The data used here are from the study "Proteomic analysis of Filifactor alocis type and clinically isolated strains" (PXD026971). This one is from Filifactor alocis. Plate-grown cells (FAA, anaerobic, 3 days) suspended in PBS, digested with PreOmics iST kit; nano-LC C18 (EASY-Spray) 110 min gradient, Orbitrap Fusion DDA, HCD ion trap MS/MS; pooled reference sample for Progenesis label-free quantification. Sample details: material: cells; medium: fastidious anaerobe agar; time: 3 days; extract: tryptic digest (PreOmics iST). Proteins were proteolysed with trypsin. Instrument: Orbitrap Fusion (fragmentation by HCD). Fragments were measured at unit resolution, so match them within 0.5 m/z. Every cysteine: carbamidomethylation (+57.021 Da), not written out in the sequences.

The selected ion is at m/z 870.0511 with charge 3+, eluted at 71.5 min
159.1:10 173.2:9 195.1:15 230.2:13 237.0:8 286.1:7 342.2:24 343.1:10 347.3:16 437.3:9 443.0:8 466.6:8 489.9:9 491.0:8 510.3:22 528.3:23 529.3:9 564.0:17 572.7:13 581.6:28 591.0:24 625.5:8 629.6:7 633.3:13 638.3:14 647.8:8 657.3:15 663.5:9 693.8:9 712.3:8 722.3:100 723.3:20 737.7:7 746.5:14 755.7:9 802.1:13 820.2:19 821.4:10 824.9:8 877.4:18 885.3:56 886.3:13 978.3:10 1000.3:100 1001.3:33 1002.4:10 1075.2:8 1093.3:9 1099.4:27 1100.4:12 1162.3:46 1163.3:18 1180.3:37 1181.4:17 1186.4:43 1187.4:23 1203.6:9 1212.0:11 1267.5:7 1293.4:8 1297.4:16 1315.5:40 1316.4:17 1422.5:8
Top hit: GHFVTDYGTDSIESVDYPDYAEK
Probability: 0.99
Theoretical neutral mass: 2607.1289 Da | Explained intensity: 73% | Backbone bonds with an ion: 17 of 22 | From protein: Ribose-5-phosphate isomerase B (rpiB, D6GS78) | Protein's organism: Filifactor alocis | Order not shown by the fragments: G1-H2, V4-D6, A21-K23
Marked peaks: 195.1 (b2); 342.2 (b3); 347.3 (y3); 489.9 (b9 2+); 510.3 (y4); 591.0 (b11 2+); 625.5 (y5); 638.3 (b12-H2O 2+); 657.3 (b6); 712.3 (b13 2+); 722.3 (y6); 723.3 (y6 M+1); 746.5 (b14-H2O 2+); 755.7 (b14 2+); 820.2 (b7); 821.4 (b7 M+1); 877.4 (b8); 885.3 (y7); 886.3 (y7 M+1); 978.3 (b9); 1000.3 (y8); 1001.3 (y8 M+1); 1093.3 (b10); 1099.4 (y9); 1100.4 (y9 M+1); 1162.3 (b11-H2O); 1163.3 (b11-H2O M+1); 1180.3 (b11); 1181.4 (b11 M+1); 1186.4 (y10); 1187.4 (y10 M+1); 1293.4 (b12); 1315.5 (y11); 1316.4 (y11 M+1); 1422.5 (b13)